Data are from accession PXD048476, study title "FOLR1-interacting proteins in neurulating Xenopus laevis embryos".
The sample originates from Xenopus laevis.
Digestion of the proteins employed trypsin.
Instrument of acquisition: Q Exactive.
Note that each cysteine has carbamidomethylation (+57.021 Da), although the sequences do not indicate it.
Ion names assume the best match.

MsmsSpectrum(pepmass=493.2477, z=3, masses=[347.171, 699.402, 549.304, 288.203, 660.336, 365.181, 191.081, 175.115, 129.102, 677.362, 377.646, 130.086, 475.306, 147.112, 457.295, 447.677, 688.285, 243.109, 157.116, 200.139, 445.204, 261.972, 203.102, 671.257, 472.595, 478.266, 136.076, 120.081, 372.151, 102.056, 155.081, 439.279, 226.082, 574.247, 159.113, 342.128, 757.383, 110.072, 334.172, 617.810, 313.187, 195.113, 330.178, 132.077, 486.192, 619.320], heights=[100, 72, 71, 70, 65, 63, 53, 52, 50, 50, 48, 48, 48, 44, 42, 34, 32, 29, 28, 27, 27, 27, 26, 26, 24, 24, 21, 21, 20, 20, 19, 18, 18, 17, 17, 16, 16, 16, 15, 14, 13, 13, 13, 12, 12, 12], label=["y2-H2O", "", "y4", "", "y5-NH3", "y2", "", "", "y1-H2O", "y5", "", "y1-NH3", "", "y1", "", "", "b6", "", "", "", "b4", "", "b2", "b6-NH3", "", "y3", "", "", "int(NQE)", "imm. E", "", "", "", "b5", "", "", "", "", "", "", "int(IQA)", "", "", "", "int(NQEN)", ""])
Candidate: TTNQENIQAIW(diox)K (prob. 90%)
PTMs: dioxidation on W11
Molecular formula: C63H100N18O23
Calculated mass: 1476.7209 Da
Intensity explained: 47%
Bond coverage: 9 of 11
Neutral mass: 1476.721 Da
Residues the ladder does not order: N3-Q4